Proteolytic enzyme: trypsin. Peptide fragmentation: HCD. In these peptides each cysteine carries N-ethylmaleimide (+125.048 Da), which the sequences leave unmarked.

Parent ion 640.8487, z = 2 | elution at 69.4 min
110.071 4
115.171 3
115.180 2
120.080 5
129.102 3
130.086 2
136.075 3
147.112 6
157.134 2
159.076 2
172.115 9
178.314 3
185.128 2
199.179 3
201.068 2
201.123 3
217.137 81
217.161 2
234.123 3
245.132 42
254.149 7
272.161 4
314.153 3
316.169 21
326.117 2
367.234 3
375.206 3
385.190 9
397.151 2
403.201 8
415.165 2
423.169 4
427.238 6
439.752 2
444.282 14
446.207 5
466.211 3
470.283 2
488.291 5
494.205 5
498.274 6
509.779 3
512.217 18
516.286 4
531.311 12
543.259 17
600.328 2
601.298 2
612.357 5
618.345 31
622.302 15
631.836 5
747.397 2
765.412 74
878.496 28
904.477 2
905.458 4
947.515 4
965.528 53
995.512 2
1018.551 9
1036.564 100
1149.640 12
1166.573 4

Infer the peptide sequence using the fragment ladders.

Given a precursor m/z of 640.8487 and a charge of 2+, the neutral mass equals 1279.683 Da.

y-ion ladder, read starting at the C-terminus, from H2O plus a proton (19.018):
y1 147.112: +128.094 = K
y ion 444.282: +297.170 = an open gap
y ion 531.311: +87.029 = S
y ion 618.345: +87.034 = S
y ion 765.412: +147.067 = F
y ion 878.496: +113.084 = L/I
y ion 965.528: +87.032 = S
y ion 1036.564: +71.036 = A
y ion 1149.640: +113.076 = L/I
Subtracting the last y ion from MH+: 131.05 = M

b ladder, read from the N-terminal end, beginning with a proton (1.007):
b2 245.132: +244.125 = a gap that may be F + P, or L/I + M (this step gives no order)
b3 316.169: +71.037 = A
b4 403.201: +87.032 = S
b5 516.286: +113.085 = L/I

Reading, N- to C-terminus: MLASLFSS{297.170}K (unresolved stretches are given as masses). Any L could be I.

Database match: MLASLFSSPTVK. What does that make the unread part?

Gap 297.170 -> PTV (297.169)
Peptide mass: 1279.685 Da (calculated).

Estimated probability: 99%
What each peak is: y1 = 147.11; y4 = 444.28; y5 = 531.31; y6 = 618.35; y7 = 765.41; y8 = 878.50; y8 2+ = 439.75; y9 = 965.53; y10 = 1036.56; y11 = 1149.64; b2 = 245.13; b3 = 316.17; b4 = 403.20; b5 = 516.29; y1-H2O = 129.10; y1-NH3 = 130.09; y6-H2O = 600.33; y7-H2O = 747.40; y9-H2O = 947.52; y10-H2O = 1018.55; y10-H2O 2+ = 509.78; b4-H2O = 385.19; b5-H2O = 498.27; a2 = 217.14; a4 = 375.21; a5 = 488.29; internal LA-CO = 157.13; internal AS = 159.08; internal LA = 185.13; internal SL = 201.12; internal LAS-H2O = 254.15; internal LAS = 272.16; F immonium = 120.08